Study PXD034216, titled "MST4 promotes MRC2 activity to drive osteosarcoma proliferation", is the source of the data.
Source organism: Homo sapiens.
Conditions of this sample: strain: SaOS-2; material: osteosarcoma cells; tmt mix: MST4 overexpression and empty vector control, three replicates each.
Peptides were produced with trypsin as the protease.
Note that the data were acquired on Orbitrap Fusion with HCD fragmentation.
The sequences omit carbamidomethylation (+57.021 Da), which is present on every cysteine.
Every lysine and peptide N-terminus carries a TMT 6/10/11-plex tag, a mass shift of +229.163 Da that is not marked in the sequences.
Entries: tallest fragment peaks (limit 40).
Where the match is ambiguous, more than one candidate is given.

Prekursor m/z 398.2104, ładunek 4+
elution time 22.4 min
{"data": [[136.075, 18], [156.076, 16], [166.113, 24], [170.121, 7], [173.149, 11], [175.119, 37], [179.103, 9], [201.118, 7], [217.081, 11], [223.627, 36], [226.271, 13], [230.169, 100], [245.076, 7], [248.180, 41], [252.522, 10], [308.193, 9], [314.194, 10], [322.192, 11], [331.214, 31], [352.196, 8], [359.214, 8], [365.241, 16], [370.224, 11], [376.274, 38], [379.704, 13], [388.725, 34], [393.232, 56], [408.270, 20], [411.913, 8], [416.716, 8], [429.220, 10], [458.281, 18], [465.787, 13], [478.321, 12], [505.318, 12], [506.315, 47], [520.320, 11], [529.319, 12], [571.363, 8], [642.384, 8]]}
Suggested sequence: YLHDESGLN(+0.98)RR, 0.99
Elemental formula: C65[13C]4H109N20[15N]O22; Error: -2.2 ppm; Intensity explained: 55%; Protein's organism: Homo sapiens; Neutral mass: 1588.812 Da
Peaks accounted for: 175.12 y1 | 166.11 y2 2+ | 223.63 y3 2+ | 352.20 y6 2+ | 416.72 y7 2+ | 393.23 b1 | 506.32 b2 | 322.19 b3 2+ | 379.70 b4 2+ | 314.19 y2-NH3 | 429.22 y3-NH3 | 365.24 a1 | 478.32 a2 | 217.08 int ES | 245.08 int DE | 136.08 imm(Y) | 230.17 intact tag